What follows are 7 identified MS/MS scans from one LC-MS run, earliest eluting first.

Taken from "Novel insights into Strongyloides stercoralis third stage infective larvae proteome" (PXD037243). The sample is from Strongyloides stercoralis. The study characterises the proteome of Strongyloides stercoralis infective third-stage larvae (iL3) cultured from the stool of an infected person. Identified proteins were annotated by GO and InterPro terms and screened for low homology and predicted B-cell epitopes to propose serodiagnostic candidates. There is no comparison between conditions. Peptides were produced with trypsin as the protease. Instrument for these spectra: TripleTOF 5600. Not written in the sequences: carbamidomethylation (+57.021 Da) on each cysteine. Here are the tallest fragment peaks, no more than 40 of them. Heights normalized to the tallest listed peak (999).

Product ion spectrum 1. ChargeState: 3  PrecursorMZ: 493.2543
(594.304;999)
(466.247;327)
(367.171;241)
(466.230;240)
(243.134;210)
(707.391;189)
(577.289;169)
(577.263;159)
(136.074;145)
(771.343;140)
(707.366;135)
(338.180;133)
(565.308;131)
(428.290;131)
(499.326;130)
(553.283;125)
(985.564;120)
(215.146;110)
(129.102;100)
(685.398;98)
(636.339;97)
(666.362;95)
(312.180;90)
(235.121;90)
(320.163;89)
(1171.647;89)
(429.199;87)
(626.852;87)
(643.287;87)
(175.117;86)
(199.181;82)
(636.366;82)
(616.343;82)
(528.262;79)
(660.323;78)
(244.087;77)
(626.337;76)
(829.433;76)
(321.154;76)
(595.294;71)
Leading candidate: LEEGVDQLQQYR - 90%
Modifications: none | Intensity explained: 48% | Precursor neutral mass: 1476.741 Da
Interpreted peaks:
136.074 → imm(Y)
175.117 → y(1)
243.134 → b(2)
321.154 → y(2)-NH3
338.180 → y(2)
429.199 → b(4)
466.247 → y(3)
528.262 → b(5)
577.263 → y(4)-NH3
594.304 → y(4)
643.287 → b(6)
707.391 → y(5)
771.343 → b(7)

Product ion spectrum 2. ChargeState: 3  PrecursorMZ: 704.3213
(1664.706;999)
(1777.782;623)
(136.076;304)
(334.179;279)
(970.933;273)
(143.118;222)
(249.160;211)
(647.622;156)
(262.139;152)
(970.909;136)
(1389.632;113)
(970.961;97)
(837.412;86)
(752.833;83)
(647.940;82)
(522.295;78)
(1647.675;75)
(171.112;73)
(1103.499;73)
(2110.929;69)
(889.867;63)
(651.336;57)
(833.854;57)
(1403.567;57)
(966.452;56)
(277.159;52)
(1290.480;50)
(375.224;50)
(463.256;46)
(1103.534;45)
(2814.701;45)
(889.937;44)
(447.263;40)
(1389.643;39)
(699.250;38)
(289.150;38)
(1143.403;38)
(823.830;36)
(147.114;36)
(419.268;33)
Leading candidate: GIYICDGTQHEADEFIDK - 99%
Modifications: only the fixed ones | Intensity explained: 74% | Precursor neutral mass: 2109.942 Da
Interpreted peaks:
136.076 → imm(Y)
143.118 → a(2)
147.114 → y(1)
171.112 → b(2)
262.139 → y(2)
334.179 → b(3)
375.224 → y(3)
419.268 → a(4)
447.263 → b(4)
522.295 → y(4)
647.622 → y(16)^3
651.336 → y(5)
752.833 → y(13)^2
823.830 → y(14)-H2O^2
837.412 → y(7)
966.452 → y(8)
970.909 → y(16)^2
1103.499 → y(9)
1389.632 → y(12)
1647.675 → y(14)-NH3
1664.706 → y(14)
1777.782 → y(15)

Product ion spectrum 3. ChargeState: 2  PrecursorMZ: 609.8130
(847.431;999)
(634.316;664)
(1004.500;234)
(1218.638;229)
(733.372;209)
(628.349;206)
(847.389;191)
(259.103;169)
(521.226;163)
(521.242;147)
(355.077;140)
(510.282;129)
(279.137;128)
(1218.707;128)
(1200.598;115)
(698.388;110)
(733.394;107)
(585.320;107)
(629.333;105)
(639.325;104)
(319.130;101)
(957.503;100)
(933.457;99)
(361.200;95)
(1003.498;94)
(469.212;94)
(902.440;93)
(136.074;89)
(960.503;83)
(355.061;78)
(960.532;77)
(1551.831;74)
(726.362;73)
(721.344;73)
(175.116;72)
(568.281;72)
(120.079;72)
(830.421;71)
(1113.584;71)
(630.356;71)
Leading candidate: GSNINVICWR - 99%
Modifications: only the fixed ones | Intensity explained: 45% | Precursor neutral mass: 1217.611 Da
Interpreted peaks:
175.116 → y(1)
259.103 → b(3)
361.200 → y(2)
469.212 → b(5)-NH3
521.226 → y(3)
568.281 → b(6)-NH3
634.316 → y(4)
698.388 → b(7)
733.372 → y(5)
847.431 → y(6)
960.503 → y(7)

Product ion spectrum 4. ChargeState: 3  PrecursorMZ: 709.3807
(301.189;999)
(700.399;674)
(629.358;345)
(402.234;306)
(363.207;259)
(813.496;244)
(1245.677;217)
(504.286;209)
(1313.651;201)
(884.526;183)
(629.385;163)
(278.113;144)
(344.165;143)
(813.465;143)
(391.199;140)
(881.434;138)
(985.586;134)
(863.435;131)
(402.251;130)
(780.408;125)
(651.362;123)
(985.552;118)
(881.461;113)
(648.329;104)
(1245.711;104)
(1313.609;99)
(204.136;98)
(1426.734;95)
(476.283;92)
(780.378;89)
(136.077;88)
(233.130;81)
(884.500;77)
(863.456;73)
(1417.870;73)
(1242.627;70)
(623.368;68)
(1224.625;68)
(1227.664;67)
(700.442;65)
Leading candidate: YGGILFETPYTALANLTPGK - 99%
Modifications: none | Intensity explained: 73% | Precursor neutral mass: 2125.120 Da
Interpreted peaks:
136.077 → imm(Y)
204.136 → y(2)
278.113 → b(3)
301.189 → y(3)
363.207 → a(4)
391.199 → b(4)
402.234 → y(4)
504.286 → b(5)
629.358 → y(6)
651.362 → b(6)
700.399 → y(7)
780.378 → b(7)
813.496 → y(8)
863.435 → b(8)-H2O
881.434 → b(8)
884.526 → y(9)
985.552 → y(10)
1227.664 → y(12)-H2O
1242.627 → b(11)
1245.677 → y(12)
1313.651 → b(12)
1426.734 → b(13)

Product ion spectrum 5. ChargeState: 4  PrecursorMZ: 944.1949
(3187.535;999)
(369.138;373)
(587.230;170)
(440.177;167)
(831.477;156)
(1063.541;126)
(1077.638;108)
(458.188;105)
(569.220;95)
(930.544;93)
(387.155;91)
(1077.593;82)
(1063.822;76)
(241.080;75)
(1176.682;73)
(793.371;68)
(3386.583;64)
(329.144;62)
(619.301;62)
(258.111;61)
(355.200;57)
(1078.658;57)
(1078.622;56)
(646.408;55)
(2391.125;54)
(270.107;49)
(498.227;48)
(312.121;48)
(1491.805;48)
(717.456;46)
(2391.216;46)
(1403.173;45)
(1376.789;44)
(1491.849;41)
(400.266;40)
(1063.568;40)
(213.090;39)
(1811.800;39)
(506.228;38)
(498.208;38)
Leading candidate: EEQAEPDGIDDAINACHNFGVDAEVFVNAFVKPR - 90%
Modifications: only the fixed ones | Intensity explained: 73% | Precursor neutral mass: 3772.750 Da
Interpreted peaks:
241.080 → b(2)-H2O
258.111 → internal-EQ
270.107 → internal-PDG
329.144 → internal-EQA
369.138 → b(3)-H2O
387.155 → b(3)
400.266 → y(3)
440.177 → b(4)-H2O
458.188 → b(4)
569.220 → b(5)-H2O
587.230 → b(5)
646.408 → y(5)
831.477 → y(7)
930.544 → y(8)
1077.638 → y(9)
1176.682 → y(10)
1376.789 → y(12)
1403.173 → y(25)^2
1491.805 → y(13)
2391.125 → y(21)
3187.535 → y(29)

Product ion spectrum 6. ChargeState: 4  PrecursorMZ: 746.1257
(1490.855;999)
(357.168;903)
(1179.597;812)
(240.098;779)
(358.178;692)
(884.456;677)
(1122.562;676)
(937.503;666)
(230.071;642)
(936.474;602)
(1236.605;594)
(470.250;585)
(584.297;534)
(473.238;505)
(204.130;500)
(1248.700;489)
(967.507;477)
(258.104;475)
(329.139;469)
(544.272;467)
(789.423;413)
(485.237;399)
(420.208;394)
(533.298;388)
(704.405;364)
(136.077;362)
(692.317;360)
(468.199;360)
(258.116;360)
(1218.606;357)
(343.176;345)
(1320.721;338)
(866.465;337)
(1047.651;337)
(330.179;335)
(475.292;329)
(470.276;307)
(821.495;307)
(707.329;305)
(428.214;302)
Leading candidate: DNVVGVILPVFEAYNDGPDTYDLTGLGK - 90%
Modifications: none | Intensity explained: 33% | Precursor neutral mass: 2980.474 Da
Interpreted peaks:
136.077 → imm(Y)
204.130 → y(2)
329.139 → b(3)
428.214 → b(4)
473.238 → internal-PVFE
475.292 → y(5)
485.237 → b(5)
544.272 → internal-PVFEA
584.297 → b(6)
866.465 → y(8)
967.507 → y(9)
1179.597 → y(11)
1218.606 → y(12)-H2O
1236.605 → y(12)

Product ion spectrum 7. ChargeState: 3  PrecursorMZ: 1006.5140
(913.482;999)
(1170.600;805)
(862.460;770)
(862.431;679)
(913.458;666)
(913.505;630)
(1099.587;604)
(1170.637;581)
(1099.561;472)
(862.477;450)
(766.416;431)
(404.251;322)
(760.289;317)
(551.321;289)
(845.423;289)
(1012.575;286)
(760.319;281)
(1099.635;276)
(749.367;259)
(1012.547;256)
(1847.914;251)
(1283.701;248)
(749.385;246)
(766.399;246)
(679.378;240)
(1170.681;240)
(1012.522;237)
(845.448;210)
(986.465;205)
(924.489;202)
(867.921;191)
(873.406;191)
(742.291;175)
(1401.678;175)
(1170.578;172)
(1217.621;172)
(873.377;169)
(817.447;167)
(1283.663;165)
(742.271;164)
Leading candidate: ILFCTNLPEETTSDLLASVFSQFSGLK - 90%
Modifications: only the fixed ones | Intensity explained: 39% | Precursor neutral mass: 3016.520 Da
Interpreted peaks:
404.251 → y(4)
551.321 → y(5)
679.378 → y(6)
749.367 → b(6)
749.385 → y(7)-NH3
766.416 → y(7)
845.423 → b(7)-NH3
862.460 → b(7)
913.482 → y(8)
1012.547 → y(9)
1099.587 → y(10)
1283.701 → y(12)
1401.678 → b(12)-H2O
1847.914 → b(16)